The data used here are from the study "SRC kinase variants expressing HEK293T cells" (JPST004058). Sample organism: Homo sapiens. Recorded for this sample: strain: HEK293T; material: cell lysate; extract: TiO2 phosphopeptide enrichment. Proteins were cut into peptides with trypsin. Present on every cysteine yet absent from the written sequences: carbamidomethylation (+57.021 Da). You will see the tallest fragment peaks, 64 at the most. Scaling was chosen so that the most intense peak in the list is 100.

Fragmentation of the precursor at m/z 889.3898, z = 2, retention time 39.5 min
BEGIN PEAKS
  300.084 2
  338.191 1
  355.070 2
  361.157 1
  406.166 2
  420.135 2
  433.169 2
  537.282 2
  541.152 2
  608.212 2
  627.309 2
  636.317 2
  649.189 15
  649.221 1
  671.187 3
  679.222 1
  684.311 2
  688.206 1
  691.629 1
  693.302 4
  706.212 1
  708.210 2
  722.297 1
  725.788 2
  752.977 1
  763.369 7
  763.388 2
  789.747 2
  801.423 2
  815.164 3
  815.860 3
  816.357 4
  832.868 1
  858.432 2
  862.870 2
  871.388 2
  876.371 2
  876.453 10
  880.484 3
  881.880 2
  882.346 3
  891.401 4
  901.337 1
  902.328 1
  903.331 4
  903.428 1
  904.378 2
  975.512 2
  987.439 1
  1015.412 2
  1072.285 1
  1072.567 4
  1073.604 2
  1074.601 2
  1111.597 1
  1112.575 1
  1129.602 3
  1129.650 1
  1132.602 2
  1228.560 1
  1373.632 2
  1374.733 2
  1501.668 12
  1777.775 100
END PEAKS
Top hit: FEEY[+79.9663]GPVIECDIVK
Match confidence: 99%
Other contenders: nothing close
Mods: phosphorylation on Y4; Monoisotopic mass: 1776.7682 Da; Share of listed intensity explained: 66%; Precursor neutral mass: 1776.765 Da
Annotated peaks:
| m/z | ion |
|---|---|
| 763.37 | y6 |
| 876.45 | y7 |
| 975.51 | y8 |
| 1072.57 | y9 |
| 1129.60 | y10 |
| 1501.67 | y12 |
| 815.86 | y13++ |
| 406.17 | b3 |
| 649.19 | b4 |
| 706.21 | b5 |
| 902.33 | b7 |
| 1015.41 | b8 |
| 858.43 | y7-H2O |
| 1111.60 | y10-H2O |
| 1112.58 | y10-NH3 |
| 688.21 | b5-H2O |
| 1777.78 | prec |
| 816.36 | y13++ M+1 |